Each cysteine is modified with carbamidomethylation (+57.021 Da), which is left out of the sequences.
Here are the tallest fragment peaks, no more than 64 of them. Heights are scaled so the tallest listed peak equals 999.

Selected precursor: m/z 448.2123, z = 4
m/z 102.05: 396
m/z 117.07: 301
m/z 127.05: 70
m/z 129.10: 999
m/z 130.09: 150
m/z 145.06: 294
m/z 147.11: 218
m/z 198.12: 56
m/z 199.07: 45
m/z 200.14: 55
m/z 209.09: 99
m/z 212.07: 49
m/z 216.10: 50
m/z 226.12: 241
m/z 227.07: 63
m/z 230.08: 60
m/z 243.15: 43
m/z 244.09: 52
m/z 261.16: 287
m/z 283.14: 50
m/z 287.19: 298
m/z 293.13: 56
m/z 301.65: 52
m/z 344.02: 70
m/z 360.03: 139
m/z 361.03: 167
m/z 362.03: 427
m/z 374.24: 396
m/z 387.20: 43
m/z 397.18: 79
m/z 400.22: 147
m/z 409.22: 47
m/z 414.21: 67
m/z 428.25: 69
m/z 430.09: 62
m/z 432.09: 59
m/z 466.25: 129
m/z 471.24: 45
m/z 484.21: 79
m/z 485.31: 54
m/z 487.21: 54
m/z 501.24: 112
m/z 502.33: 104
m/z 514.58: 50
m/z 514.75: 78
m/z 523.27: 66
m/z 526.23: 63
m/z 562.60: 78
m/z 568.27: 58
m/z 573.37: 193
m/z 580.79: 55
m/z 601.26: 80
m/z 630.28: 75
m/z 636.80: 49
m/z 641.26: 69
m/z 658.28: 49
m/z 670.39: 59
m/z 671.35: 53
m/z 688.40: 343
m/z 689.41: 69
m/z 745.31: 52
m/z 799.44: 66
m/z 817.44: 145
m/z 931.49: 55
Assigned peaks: 102.05 is immonium E, 117.07 is a2, 127.05 is b2-H2O, 129.10 is y1-H2O, 130.09 is y1-NH3, 145.06 is b2, 147.11 is y1, 200.14 is int AK, 216.10 is int NE-CO, 230.08 is int DN, 244.09 is int NE, 261.16 is y2, 287.19 is y5++, 374.24 is y3, 387.20 is b4, 400.22 is y7-H2O++, 409.22 is y7++, 414.21 is int GNKN, 428.25 is int DAKL, 466.25 is y8++, 484.21 is b5-NH3, 485.31 is y4-NH3, 487.21 is b9++, 501.24 is b5, 502.33 is y4, 514.75 is y9-NH3++, 523.27 is y9++, 568.27 is y15+++, 573.37 is y5, 580.79 is y10++, 630.28 is b6, 636.80 is y11-NH3++, 670.39 is y6-H2O, 688.40 is y6, 745.31 is b7, 799.44 is y7-H2O, 817.44 is y7, 931.49 is y8
Call: SGNKNEDNNEDAKLNK [near certain]
Elemental formula: C70H116N24O31
Monoisotopic mass: 1788.8238 Da
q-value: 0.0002
From protein: Mitochondrial inner membrane m-AAA protease component YTA12 (YTA12, P40341)
Protein positions: 47-62
Precursor neutral mass: 1788.820 Da
Order not fixed by the main ion series: N3-K4

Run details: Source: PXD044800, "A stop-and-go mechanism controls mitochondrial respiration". Sample organism: Saccharomyces cerevisiae. Experimental condition: material: mitochondria. Protein cleavage by trypsin. Data acquired on Orbitrap Exploris 480.